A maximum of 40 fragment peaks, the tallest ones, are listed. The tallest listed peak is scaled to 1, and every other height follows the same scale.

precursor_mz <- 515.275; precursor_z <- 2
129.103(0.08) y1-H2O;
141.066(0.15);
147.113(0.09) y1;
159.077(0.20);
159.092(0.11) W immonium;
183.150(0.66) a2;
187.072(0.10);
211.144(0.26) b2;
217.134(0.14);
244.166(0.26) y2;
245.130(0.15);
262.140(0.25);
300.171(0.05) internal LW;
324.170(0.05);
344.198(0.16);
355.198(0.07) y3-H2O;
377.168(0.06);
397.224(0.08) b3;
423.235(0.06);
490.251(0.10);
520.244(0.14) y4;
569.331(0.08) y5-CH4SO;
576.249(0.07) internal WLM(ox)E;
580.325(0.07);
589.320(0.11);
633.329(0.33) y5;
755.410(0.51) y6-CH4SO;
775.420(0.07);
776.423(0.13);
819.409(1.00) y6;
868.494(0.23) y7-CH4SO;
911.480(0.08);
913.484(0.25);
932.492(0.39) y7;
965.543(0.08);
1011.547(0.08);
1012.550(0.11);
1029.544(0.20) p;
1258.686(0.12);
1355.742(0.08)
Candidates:
* PLWLM(ox)EPK, probability 99%
Modifications: oxidation on M5 | Molecular formula: C49H76N10O12S

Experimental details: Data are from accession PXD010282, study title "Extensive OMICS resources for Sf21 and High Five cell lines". Organisms in this study: Spodoptera frugiperda and Trichoplusia ni. Recorded for this sample: strain: High Five; material: cells; extract: tryptic peptides, high pH reversed-phase prefractionated; method: MaxQuant Andromeda peak list, HCD FTMS. The protease used was trypsin. The peak lists were processed by MaxQuant, which moves fragments of known charge to their 1+ m/z.